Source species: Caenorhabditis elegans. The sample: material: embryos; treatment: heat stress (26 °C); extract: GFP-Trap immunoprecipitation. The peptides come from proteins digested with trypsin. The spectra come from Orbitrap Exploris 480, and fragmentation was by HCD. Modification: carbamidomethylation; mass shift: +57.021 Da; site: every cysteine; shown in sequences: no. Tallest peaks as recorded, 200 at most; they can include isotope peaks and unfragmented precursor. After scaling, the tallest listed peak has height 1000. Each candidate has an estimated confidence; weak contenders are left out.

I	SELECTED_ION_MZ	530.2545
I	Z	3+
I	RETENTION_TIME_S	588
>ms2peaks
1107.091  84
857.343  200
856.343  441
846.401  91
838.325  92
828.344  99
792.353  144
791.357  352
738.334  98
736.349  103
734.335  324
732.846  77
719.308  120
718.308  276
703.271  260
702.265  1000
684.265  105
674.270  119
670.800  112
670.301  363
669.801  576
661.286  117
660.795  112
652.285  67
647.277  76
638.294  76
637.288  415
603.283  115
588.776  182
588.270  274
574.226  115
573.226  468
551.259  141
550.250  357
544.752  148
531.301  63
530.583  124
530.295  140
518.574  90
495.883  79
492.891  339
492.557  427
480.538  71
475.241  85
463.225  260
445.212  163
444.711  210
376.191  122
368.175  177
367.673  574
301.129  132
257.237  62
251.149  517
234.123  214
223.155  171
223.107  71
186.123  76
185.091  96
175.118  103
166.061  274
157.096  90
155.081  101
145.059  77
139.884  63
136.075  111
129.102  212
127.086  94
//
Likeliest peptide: LHYSGGQKDEQGNR
Reliability: near certain
Lower-ranked matches: none
Molecular formula: C65H101N23O24
Theoretical neutral mass: 1587.7390 Da
Share of listed intensity explained: 32%
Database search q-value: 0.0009
From protein: Single-stranded DNA-binding protein, mitochondrial (mtss-1, P34496)
Protein's organism: Caenorhabditis elegans
Annotation: y1 = 175.118 | y5 = 603.283 | y6 = 718.308 | y7 = 846.401 | y10++ = 544.752 | y11++ = 588.270 | y12++ = 669.801 | y13++ = 738.334 | y13+++ = 492.557 | b2 = 251.149 | y12-H2O++ = 660.795 | y12-NH3++ = 661.286 | a2 = 223.155 | Y immonium = 136.075 | y13+++ isotope = 492.891 | y11++ isotope = 588.776 | y12++ isotope = 670.301 | y12++ 2nd isotope = 670.800 | y6 isotope = 719.308